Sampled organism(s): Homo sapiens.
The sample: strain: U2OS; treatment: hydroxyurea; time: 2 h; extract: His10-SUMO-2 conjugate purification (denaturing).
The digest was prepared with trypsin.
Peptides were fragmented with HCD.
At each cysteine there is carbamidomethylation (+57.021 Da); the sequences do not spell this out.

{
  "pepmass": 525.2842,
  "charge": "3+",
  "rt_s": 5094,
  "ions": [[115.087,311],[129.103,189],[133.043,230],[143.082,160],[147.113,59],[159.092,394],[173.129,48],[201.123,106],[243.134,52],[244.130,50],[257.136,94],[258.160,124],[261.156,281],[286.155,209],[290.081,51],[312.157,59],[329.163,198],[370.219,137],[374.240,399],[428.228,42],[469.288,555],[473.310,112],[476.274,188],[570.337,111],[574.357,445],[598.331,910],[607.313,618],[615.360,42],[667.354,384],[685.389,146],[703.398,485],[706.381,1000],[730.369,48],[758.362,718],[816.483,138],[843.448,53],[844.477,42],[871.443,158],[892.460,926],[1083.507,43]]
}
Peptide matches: {"[+43.0058]-GRLVECLETVLNK": 0.99}
Precursor mass error: +0.9 ppm
From protein: AP-2 complex subunit alpha-1 (AP2A1, O95782)
Taxon: Homo sapiens
Neutral mass: 1572.831 Da
Order not fixed by the main ion series: G1-R2
Ion assignments: b5+ at 598.33 | b6+ at 758.36 | b4+ at 469.29 | y6+ at 703.40 | y5+ at 574.36 | y3+ at 374.24 | y2+ at 261.16 | imm. C(cam) at 133.04 | y1-H2O+ at 129.10 | b7+ at 871.44 | y6-H2O+ at 685.39 | y7+ at 816.48 | b3+ at 370.22 | y4+ at 473.31 | a5+ at 570.34 | internal-TV at 201.12 | b2+ at 257.14 | y1+ at 147.11 | a7+ at 843.45 | internal-LE at 243.13 | internal-EC at 290.08 | y2-NH3+ at 244.13 | a6+ at 730.37 | internal-TV-CO at 173.13